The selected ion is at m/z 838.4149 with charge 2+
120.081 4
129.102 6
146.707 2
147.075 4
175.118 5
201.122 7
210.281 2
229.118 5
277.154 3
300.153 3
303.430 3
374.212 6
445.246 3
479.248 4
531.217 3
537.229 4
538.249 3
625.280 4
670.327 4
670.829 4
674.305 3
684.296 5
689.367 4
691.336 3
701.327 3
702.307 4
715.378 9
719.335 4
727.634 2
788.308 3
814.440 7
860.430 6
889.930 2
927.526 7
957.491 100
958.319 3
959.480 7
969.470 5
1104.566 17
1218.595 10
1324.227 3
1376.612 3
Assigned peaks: {"175.12": "y1 +R", "374.21": "y4 +GAA", "689.37": "y7 +MAL", "860.43": "y9 +GN", "957.49": "y10 +P", "479.25": "y10++", "1104.57": "y11 +F", "1218.60": "y12 +N", "300.15": "b3 +LGE", "719.34": "b7", "701.33": "b7-H2O", "702.31": "b7-NH3", "691.34": "a7", "120.08": "Imm-F"}
Assignment: LGEGTNFPGNMALGAAR (prob. 0.99)
Modified residues: none | Formula: C71H114N22O23S | Calculated mass: 1674.8148 Da | Precursor mass error: +0.3 ppm | Protein: beta-N-acetylhexosaminidase (BATR1942_19470, A0ABM5M3L6) | Location: 132-148 | Protein's organism: Bacillus atrophaeus | Neutral mass: 1674.815 Da | Order taken from the database: L1-E3, G4-T5, G9-N10, M11-L13, G14-A16

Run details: Sample: Bacillus atrophaeus ATCC 9372. Protein cleavage by trypsin. Mass spectrometer used: Q Exactive HF.